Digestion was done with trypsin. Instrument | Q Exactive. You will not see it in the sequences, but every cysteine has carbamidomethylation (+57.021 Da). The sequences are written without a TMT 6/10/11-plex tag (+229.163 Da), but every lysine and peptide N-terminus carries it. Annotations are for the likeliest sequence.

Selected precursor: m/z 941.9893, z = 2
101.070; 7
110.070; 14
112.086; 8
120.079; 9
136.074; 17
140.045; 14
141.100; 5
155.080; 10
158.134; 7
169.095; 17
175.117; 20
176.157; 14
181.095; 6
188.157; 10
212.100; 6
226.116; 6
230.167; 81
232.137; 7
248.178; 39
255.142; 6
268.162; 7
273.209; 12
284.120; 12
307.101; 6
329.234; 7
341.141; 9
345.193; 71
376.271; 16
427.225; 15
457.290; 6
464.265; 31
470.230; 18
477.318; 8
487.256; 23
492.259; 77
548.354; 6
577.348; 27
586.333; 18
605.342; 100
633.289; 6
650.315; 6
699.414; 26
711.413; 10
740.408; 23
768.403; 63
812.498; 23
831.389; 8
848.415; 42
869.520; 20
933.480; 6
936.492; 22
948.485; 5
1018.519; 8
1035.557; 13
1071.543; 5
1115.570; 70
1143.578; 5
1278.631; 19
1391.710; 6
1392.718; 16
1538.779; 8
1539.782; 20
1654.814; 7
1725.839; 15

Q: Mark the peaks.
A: {"y_1": 175.117, "y_2": 232.137, "y_5": 487.256, "y_6": 650.315, "y_8": 848.415, "y_10": 1018.519, "y_11": 1115.570, "y_12": 1278.631, "y_13": 1391.710, "y_14": 1538.779, "b_1": 345.193, "b_2": 492.259, "b_3": 605.342, "b_4": 768.403, "b_6": 936.492, "b_7": 1035.557, "y_5-NH3": 470.230, "y_6-NH3": 633.289, "y_8-NH3": 831.389, "a_2": 464.265, "a_3": 577.348, "a_4": 740.408, "prec-NH3(2+)": 933.480, "internal-PA-CO": 141.100, "internal-PG": 155.080, "internal-PA": 169.095, "internal-PAV": 268.162, "Imm-R-NH3": 112.086, "Imm-F": 120.079, "Imm-Y": 136.074, "cleaved tag": 230.167}

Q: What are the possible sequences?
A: DFLYPAVPTYPGTGR (prob. 99%)

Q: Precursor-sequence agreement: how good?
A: Expected m/z 941.9987; deviation -9.9 ppm.

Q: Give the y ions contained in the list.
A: y1, y2, y5, y6, y8, y10, y11, y12, y13 and y14.

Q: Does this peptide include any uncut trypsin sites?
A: No missed cleavages.

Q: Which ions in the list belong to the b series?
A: b1, b2, b3, b4, b6 and b7.